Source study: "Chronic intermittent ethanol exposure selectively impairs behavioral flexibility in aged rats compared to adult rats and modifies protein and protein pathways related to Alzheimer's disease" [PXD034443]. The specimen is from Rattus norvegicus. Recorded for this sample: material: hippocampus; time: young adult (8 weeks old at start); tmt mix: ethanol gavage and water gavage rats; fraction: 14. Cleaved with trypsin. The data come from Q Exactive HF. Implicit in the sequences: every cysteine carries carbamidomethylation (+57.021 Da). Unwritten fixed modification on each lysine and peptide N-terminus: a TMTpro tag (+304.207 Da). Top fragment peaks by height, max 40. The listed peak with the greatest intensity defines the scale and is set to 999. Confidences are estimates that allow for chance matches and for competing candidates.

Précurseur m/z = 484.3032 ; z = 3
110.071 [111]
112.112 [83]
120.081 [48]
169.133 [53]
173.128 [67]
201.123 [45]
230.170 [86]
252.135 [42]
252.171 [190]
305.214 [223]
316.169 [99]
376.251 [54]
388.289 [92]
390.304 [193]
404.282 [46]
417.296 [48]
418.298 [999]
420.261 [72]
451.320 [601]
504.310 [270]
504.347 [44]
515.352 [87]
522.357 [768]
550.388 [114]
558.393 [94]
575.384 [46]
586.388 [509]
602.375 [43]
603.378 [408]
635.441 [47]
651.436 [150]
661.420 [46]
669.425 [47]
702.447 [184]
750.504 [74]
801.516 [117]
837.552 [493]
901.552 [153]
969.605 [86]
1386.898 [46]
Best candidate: IPAM[Oxidation]T[Dehydrated]IAK (0.90)
Precursor error: +0.2 ppm; Cleavages seen: 6 of 7; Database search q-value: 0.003; Residues the ladder does not order: M4-T5
Ions assigned:
418.30 → b1
522.36 → y2
451.32 → y1
586.39 → b3
305.21 → whole tag
390.30 → a1
801.52 → y5-CH4SO
558.39 → a3
515.35 → b2
969.61 → y7-CH4SO
635.44 → y3
669.43 → b4-CH4SO
504.35 → y2-H2O